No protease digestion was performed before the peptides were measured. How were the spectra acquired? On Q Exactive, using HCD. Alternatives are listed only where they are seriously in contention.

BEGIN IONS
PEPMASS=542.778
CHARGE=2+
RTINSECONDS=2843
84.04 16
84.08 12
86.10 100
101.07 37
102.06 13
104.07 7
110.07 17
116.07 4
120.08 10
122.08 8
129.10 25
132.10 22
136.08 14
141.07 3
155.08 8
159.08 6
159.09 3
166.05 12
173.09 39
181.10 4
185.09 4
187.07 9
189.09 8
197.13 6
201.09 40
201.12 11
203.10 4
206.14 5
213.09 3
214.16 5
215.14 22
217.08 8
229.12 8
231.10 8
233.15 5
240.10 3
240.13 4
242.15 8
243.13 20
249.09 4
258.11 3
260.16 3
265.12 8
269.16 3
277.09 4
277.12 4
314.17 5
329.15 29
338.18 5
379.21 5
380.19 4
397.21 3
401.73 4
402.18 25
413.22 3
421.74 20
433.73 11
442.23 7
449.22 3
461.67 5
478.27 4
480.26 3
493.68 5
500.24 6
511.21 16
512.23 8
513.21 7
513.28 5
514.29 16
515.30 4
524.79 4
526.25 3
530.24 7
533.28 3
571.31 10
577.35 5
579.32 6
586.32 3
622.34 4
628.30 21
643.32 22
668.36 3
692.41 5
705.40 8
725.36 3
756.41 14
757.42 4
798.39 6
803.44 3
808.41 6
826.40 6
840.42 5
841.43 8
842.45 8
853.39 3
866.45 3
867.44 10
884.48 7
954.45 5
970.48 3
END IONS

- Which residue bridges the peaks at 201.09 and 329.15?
  Difference 128.06, in line with glutamine (Q) (residue mass 128.06).

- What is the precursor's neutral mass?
  1083.541 Da, from (m/z − 1.00728) × 2.

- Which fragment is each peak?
  y2 +M[Oxidation]V 265.12; y3 +H 402.18; y4 +Q 530.24; y5 +L 643.32; y6 +I 756.41; b2 +AE 201.09; b3 +Q 329.15; b4 +I 442.23; y2-CH4SO 201.12; y4-H2O 512.23; y4-NH3 513.21; y5-CH4SO 579.32; y7-NH3 867.44; a2 173.09; LQH internal 379.21; LQHM[Oxidation] internal 526.25; imm E-H2O 84.04; imm L/I 86.10; imm Q 101.07; imm E 102.06; imm H 110.07

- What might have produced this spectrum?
  AEQILQHM[Oxidation]V 99%

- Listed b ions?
  b2, b3 and b4.